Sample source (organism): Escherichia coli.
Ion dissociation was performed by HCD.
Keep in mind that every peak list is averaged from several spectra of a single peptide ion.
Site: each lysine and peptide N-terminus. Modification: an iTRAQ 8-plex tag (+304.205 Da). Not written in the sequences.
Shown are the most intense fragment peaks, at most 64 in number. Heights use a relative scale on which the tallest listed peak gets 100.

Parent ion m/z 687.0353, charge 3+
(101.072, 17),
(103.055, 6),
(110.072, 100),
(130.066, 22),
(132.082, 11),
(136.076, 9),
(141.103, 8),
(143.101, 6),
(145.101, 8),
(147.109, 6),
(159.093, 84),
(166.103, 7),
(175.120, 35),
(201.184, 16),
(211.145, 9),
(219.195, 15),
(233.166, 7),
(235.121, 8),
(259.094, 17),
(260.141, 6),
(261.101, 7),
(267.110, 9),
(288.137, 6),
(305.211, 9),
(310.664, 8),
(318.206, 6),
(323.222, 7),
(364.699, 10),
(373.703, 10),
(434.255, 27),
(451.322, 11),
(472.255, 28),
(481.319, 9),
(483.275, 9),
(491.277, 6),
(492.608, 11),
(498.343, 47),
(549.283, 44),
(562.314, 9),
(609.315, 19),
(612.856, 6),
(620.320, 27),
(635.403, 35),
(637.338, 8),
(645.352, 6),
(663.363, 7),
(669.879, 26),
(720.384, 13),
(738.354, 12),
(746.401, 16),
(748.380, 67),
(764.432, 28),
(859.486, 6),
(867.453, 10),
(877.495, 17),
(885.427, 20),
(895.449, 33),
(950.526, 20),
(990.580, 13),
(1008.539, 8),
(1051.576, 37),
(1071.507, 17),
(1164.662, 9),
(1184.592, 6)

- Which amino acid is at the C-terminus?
  Arginine, i.e. R.

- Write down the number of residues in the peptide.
  The peptide is 14 residues long.

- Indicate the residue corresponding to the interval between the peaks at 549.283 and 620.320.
  The distance between the peaks is 71.037, which fits the residue mass of alanine (A), 71.037.

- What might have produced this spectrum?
  EDAQFITWEHPLIR
Confidence in the match: confident

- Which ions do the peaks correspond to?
  immonium Q 101.072; immonium H 110.072; immonium W 159.093; y1 175.120; internal-PL 211.145; internal-HP 235.121; internal-TW-CO 260.141; internal-EH 267.110; internal-TW 288.137; cleaved tag 305.211; y5^2 318.206; b1 434.255; y4-NH3 481.319; y4 498.343; b2 549.283; b3 620.320; y5 635.403; a4 720.384; b4 748.380; y6 764.432; a5 867.453; b5 895.449; y7 950.526; b6 1008.539; y8 1051.576; y9 1164.662